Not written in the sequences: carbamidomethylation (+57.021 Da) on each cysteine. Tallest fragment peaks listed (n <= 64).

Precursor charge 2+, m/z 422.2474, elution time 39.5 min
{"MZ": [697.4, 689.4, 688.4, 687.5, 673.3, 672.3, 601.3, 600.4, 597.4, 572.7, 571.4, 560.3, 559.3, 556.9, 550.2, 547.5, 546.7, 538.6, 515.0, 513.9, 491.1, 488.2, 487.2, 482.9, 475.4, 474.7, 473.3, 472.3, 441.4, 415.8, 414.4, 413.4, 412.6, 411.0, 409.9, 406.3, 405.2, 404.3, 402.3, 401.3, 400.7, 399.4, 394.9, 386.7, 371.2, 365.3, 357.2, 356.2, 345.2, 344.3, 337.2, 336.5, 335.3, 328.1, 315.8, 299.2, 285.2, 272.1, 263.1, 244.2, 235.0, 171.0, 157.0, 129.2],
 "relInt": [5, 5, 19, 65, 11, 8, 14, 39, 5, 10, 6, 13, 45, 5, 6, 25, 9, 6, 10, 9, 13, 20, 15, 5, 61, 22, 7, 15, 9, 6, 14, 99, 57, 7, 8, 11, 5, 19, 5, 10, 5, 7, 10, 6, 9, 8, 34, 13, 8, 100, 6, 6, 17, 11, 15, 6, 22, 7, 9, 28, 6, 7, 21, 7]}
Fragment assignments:
* 244.2 = y(2) +PK
* 357.2 = y(3) +L
* 488.2 = y(4) +M
* 559.3 = y(5) +A
* 687.5 = y(6) +Q
* 344.3 = y(6)++
* 157.0 = b(2) +GV
* 285.2 = b(3) +Q
* 356.2 = b(4) +A
* 487.2 = b(5) +M
* 600.4 = b(6) +L
* 697.4 = b(7) +P
* 413.4 = parent-H2O++
* 560.3 = y(5) isotope
* 601.3 = b(6) isotope
* 688.4 = y(6) isotope
Ranking: {"GVQAMLPK": "99%"}
Modifications: none | Mass error: +14.0 ppm | Bonds covered: 6 of 7 | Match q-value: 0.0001 | Precursor neutral mass: 842.480 Da | Stretches of unproven order: G1-V2

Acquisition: Recorded for this sample: organism: Azotobacter chroococcum; strain: NCIMB 8003; material: cells. Proteins were digested with trypsin. The instrument was Orbitrap Fusion, and the fragmentation method was CID. MS2 resolution: low (0.5 m/z tolerance).